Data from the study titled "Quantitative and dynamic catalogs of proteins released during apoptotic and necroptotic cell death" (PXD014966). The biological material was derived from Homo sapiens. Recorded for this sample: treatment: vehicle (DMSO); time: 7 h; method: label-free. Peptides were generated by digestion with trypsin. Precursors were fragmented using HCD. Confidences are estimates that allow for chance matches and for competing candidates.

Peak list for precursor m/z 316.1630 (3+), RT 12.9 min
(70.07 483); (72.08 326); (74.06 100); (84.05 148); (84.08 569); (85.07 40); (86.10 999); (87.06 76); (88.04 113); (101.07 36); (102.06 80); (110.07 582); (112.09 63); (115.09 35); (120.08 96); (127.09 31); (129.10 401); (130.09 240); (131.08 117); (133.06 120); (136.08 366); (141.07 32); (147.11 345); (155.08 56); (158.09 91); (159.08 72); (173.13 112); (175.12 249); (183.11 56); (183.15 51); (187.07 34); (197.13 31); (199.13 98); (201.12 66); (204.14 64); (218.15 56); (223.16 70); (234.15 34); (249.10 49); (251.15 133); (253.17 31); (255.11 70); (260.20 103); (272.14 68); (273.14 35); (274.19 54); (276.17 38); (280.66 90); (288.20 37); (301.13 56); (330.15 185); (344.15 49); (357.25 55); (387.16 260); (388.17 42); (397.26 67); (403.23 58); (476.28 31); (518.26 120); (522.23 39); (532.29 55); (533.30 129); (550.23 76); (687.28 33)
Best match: DRDYHLK
Confidence in the match: confident
Molecular formula: C41H63N13O13; Calculated mass: 945.4668 Da; Mass error: +0.4 ppm; Backbone bonds with an ion: 5 of 6; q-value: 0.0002; Organism: Homo sapiens; Neutral mass: 945.467 Da
Assignments:
y1^2	74.06
imm(K-NH3)	84.08
imm(L/I)	86.10
a1	88.04
imm(H)	110.07
imm(R-NH3)	112.09
y1-H2O	129.10
y1-NH3	130.09
imm(Y)	136.08
y1	147.11
y3^2	199.13
int. HL-CO	223.16
int. HL	251.15
b2-NH3	255.11
y2	260.20
b2	272.14
y4^2	280.66
int. YH	301.13
b5^2	344.15
b3	387.16
y3	397.26
a4	522.23
b4	550.23
b5	687.28